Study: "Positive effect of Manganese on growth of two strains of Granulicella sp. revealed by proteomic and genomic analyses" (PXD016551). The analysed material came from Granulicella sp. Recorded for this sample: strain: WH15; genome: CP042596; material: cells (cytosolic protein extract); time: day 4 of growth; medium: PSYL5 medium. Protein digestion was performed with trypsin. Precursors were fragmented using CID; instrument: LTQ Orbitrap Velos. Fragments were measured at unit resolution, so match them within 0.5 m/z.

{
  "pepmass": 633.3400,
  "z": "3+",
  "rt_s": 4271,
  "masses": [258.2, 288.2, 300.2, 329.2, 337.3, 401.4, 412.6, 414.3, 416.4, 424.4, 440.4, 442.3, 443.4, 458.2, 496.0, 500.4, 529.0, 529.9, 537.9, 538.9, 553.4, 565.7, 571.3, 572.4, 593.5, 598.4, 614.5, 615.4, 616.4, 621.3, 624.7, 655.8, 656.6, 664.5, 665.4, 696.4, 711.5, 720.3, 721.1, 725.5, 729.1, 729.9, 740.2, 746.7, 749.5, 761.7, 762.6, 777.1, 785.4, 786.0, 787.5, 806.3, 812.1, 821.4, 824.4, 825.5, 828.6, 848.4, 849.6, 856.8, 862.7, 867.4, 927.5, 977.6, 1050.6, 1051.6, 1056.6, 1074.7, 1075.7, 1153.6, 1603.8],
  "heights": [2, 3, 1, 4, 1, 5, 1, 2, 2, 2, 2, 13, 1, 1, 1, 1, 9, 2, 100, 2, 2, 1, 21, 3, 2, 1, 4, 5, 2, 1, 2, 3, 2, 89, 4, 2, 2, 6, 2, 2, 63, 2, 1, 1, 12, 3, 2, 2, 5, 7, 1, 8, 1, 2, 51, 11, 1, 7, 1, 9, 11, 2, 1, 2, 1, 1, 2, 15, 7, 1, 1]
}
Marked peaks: 288.2 y(2); 329.2 b(4); 401.4 y(3); 424.4 b(5)-H2O; 442.3 b(5); 443.4 b(5) M+1; 529.0 y(9)-H2O^2; 537.9 y(9)^2; 553.4 b(6)-H2O; 571.3 b(6); 572.4 b(6) M+1; 614.5 y(5); 664.5 y(12)^2; 725.5 b(8); 729.1 y(13)^2; 749.5 b(15)^2; 761.7 y(6); 785.4 y(14)^2; 824.4 b(9); 825.5 b(9) M+1; 856.8 y(16)^2; 862.7 b(17)^2; 1056.6 y(9)-H2O; 1074.7 y(9); 1075.7 y(9) M+1
Proposed sequence: GEAAIEPGVPESFNVLIR
Confidence in the match: 99%
Mods: none; Theoretical neutral mass: 1896.9945 Da; Explained intensity: 82%; Residues whose order the peaks leave open: G1-E2, P7-G8, P10-S12, N14-V15